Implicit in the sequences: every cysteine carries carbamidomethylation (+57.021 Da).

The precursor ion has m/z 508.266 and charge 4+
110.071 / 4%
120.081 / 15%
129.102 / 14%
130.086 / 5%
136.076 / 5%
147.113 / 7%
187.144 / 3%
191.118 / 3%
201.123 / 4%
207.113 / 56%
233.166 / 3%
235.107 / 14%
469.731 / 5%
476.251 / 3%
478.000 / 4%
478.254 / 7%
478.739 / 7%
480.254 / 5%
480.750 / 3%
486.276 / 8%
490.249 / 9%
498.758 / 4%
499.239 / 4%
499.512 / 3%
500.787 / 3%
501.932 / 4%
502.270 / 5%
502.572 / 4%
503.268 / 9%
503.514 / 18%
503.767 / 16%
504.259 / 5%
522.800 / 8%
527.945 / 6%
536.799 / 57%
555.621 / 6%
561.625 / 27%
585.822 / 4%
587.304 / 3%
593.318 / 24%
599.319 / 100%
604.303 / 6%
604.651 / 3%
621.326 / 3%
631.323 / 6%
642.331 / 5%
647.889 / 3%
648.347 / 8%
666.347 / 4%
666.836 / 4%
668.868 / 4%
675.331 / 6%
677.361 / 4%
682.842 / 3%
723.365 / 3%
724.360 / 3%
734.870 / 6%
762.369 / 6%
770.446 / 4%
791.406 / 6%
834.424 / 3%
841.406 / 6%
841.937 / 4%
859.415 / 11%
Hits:
  SFLTLHERTHTGDKPYK | 99%
Chemical formula: C91H140N26O27; Calculated mass: 2029.0381 Da; Explained intensity: 51%; Bond coverage: 8 of 16
Peak identities: 599.319 -> y15^3, 207.113 -> a2, 561.625 -> y14^3, 503.767 -> p-H2O^4, 120.081 -> immonium F, 129.102 -> y1-H2O, 235.107 -> b2, 490.249 -> y12^3, 648.347 -> y16^3, 147.113 -> y1, 527.945 -> y13^3, 791.406 -> y13^2, 734.870 -> y12^2, 136.076 -> immonium Y, 130.086 -> y1-NH3, 666.347 -> y11^2, 110.071 -> immonium H, 841.937 -> y14^2, 499.239 -> b13^3

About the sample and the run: The sample: run type: standard. Peptides were fragmented with HCD. The peptides are synthetic standards.